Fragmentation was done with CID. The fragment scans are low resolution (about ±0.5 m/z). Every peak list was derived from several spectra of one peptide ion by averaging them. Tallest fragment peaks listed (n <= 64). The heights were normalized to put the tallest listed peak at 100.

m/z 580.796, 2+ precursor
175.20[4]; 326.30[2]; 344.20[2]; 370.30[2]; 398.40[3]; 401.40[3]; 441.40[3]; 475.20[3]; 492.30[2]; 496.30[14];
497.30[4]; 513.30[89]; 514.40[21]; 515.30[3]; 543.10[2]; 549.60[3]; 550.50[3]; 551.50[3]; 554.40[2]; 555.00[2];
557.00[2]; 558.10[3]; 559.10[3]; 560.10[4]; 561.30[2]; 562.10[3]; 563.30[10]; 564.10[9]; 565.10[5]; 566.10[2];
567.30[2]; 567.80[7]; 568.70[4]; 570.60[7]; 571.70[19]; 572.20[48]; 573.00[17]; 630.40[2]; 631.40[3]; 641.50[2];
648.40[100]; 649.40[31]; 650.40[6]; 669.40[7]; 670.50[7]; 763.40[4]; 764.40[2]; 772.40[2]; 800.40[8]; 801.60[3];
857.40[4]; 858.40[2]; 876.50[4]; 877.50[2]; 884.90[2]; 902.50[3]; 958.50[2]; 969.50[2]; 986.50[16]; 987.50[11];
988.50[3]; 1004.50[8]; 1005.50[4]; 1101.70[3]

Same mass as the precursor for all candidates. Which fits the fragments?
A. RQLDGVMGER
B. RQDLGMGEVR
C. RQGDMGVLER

Best fit: A

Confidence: 99%
Fragment assignments: y1 (175.20), y3-NH3 (344.20), a3 (370.30), b3 (398.40), y4-NH3 (475.20), y4 (492.30), b4-NH3 (496.30), b4-NH3 isotope (497.30), b4 (513.30), b4 isotope (514.40), parent-H2O++ (572.20), y6-NH3 (631.40), a6 (641.50), y6 (648.40), y6 isotope (649.40), b6 (669.40), y7 (763.40), y7 isotope (764.40), b7 (800.40), b7 isotope (801.60), b8 (857.40), y8 (876.50), y8 isotope (877.50), b9-NH3 (969.50), b9 (986.50), y9 (1004.50), y9 isotope (1005.50)